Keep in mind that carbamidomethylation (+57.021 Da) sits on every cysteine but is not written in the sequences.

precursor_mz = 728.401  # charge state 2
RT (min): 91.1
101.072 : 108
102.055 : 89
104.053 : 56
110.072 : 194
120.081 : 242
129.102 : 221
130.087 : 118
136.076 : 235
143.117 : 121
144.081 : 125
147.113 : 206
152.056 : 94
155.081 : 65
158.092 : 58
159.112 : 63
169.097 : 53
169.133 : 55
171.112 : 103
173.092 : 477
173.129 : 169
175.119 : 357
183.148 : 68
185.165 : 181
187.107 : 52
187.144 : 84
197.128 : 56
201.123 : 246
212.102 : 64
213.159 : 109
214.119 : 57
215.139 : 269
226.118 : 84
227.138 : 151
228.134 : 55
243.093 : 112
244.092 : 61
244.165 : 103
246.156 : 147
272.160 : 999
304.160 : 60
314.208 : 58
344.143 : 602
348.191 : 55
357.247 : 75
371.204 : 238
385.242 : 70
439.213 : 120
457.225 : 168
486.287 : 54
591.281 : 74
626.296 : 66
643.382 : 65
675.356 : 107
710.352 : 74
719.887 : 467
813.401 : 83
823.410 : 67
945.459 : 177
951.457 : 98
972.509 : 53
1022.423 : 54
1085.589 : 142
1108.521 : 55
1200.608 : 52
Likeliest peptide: RVDLAEEIQQVR
Match confidence: 90%
Modified residues: none | Formula: C61H106N20O21 | Monoisotopic mass: 1454.7841 Da | Bonds covered: 5 of 11 | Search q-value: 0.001 | Stretches of unproven order: R1-V2, A5-E7, I8-V11
Fragment ions:
Q immonium: 101.072
E immonium: 102.055
y1-NH3: 158.092
y1: 175.119
b3: 371.204
y5: 643.382
p-NH3++: 719.887
b7: 813.401
y8: 972.509
y9: 1085.589
y10: 1200.608

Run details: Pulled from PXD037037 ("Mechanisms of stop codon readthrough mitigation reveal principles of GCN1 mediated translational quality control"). Organisms in this study: Caenorhabditis elegans and Homo sapiens. Protease for the digest: trypsin. Instrument: Q Exactive HF, HCD.